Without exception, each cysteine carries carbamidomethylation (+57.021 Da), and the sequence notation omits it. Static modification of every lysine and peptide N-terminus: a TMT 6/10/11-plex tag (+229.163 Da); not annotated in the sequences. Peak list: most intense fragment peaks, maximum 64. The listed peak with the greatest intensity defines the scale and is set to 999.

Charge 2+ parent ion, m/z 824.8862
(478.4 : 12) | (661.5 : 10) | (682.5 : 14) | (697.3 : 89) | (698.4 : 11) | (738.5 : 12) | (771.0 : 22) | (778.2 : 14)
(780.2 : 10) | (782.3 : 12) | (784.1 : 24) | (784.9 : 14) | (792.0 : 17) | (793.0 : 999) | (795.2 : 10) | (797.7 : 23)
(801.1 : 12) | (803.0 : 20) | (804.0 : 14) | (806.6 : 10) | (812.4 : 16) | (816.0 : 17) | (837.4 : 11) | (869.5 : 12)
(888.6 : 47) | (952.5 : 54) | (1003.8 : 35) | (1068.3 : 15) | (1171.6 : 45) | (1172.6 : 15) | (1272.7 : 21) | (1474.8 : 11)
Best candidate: M(+15.99)TPYVDCYAQR, 0.90
Modifications: oxidation on M1; Molecular formula: C68[13C]4H110N17[15N]O22S2; Cleavages seen: 3 of 10; Taxon: Mus musculus; Measured neutral mass: 1647.758 Da
Labelled peaks: 697.3 y5+; 698.4 y5+ isotope; 952.5 b6+; 1171.6 y9+; 1172.6 y9+ isotope; 1272.7 y10+

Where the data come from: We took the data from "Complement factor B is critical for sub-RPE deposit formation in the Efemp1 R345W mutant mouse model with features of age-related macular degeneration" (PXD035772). Origin (species): Mus musculus. Enzymatic digestion was performed using trypsin. Fragmentation was carried out by CID, with Orbitrap Fusion Lumos as the instrument. Fragments were measured at unit resolution, so match them within 0.5 m/z.